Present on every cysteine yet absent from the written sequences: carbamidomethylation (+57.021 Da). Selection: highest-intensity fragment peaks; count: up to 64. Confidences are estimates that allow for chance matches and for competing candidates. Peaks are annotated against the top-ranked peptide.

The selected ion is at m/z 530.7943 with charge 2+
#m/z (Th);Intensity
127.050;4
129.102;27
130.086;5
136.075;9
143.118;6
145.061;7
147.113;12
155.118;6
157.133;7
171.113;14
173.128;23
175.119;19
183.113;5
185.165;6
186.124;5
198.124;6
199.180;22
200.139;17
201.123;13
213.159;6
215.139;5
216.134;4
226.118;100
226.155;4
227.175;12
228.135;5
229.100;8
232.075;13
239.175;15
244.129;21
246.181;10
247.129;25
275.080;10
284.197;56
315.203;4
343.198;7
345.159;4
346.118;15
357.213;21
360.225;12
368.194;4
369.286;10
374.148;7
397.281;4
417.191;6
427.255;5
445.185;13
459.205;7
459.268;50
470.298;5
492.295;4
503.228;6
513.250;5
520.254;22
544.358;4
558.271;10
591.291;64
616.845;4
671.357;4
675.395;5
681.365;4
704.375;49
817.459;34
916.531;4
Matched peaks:
m/z 129.102: y1-H2O
m/z 130.086: y1-NH3
m/z 145.061: b1
m/z 147.113: y1
m/z 185.165: internal-VL-CO
m/z 199.180: internal-LI-CO
m/z 213.159: internal-VL
m/z 216.134: a2
m/z 226.118: b2-H2O
m/z 227.175: internal-LI
m/z 232.075: internal-AC
m/z 244.129: b2
m/z 246.181: y2
m/z 275.080: internal-CN
m/z 343.198: y3-NH3
m/z 345.159: internal-IAC
m/z 346.118: internal-ACN
m/z 357.213: b3
m/z 360.225: y3
m/z 374.148: internal-CNV
m/z 397.281: internal-VLIA
m/z 445.185: internal-ACNV
m/z 459.205: internal-IACN
m/z 470.298: b4
m/z 503.228: y4-NH3
m/z 520.254: y4
m/z 591.291: y5
m/z 704.375: y6
m/z 817.459: y7
m/z 916.531: y8
Best hit: [+43.0058]-TVLIACNVK
Probability correct: 99%
Chemical formula: C45H81N13O14S
Theoretical neutral mass: 1059.5747 Da
Mass error: -0.6 ppm
Share of listed intensity explained: 59%
From protein: DNA replication licensing factor MCM3 (MCM3, P25205)
Position in protein: 258-266
Taxon: Homo sapiens
Order not shown by the fragments: none

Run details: The sample is from Homo sapiens. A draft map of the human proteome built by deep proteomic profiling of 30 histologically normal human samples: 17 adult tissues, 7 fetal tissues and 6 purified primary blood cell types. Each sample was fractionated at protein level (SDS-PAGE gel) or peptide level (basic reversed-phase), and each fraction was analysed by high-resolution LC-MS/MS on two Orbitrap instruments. The sample: clinical group: histologically normal; time: fetal; material: ovary; extract: basic reversed-phase peptide fractionation; method: basic reversed-phase fractionation, LTQ Orbitrap Elite; fraction: 10. Enzyme used for proteolysis: trypsin. Acquired with HCD fragmentation.